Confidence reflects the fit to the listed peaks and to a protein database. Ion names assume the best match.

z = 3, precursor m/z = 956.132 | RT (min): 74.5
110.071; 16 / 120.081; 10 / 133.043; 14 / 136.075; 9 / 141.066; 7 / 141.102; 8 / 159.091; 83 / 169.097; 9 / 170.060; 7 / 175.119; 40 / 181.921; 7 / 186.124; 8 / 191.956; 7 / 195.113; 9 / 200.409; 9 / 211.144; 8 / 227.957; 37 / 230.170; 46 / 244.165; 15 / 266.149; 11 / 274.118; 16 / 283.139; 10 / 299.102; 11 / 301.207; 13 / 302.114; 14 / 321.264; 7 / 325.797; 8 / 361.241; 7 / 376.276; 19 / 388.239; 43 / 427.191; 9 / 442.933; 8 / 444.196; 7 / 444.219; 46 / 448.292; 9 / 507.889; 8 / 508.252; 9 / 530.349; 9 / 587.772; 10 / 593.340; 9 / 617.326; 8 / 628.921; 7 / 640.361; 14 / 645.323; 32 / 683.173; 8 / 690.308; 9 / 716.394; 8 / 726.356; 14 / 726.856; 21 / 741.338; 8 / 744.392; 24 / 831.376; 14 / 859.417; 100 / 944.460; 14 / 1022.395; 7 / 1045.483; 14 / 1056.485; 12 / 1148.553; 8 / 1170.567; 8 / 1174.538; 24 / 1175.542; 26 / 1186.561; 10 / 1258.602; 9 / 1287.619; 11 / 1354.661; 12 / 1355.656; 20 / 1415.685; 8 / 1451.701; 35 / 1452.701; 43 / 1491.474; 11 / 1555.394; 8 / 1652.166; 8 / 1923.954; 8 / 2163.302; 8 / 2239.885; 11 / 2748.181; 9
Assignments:
y1 +R: 175.119
y4 +PGD: 444.219
y7 +NC[Carbamidomethyl]L: 831.376
y8 +I: 944.460
y9++ +A: 508.252
y11 +NG: 1186.561
y13 +PA: 1354.661
y14 +P: 1451.701
y14++: 726.356
b1 +[TMT6plex]-A: 301.207
b2 +S: 388.239
b4 +PC[Carbamidomethyl]: 645.323
b5 +V: 744.392
b6 +D: 859.417
b8 +WE: 1174.538
b9 +L: 1287.619
b10 +Q: 1415.685
y4-NH3: 427.191
a4: 617.326
a5: 716.394
int(PA-CO): 141.102
int(PA): 169.097
int(PP): 195.113
int(LP): 211.144
int(PPA): 266.149
int(DW-CO): 274.118
int(PAN): 283.139
int(DW): 302.114
imm C(cam): 133.043
imm W: 159.091
tag ion: 230.170
y14++ M+1: 726.856
b8 M+1: 1175.542
y13 M+1: 1355.656
y14 M+1: 1452.701
Top hit: [TMT6plex]-ASPC[Carbamidomethyl]VDWELQPPANGAINC[Carbamidomethyl]LPGDR [99%]
Molecular formula: C120[13C]4H193N34[15N]O39S2; Calculated mass: 2865.3741 Da; Explained intensity: 66%; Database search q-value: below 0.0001; Precursor neutral mass: 2865.374 Da; Residues whose order the peaks leave open: P3-C4, W7-E8, P12-A13, N14-G15, N18-L20, P21-D23

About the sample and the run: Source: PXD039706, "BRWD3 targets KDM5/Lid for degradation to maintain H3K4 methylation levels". The specimen is from Drosophila melanogaster. Sample details: material: embryos; time: 18-24 h after egg laying; extract: anti-HA immunoprecipitation; mixed conditions: BRWD3-HA IP and Oregon-R control IP, 3 replicates each. Proteins were cut into peptides with trypsin. MS2 spectra: HCD, acquired on Orbitrap Fusion.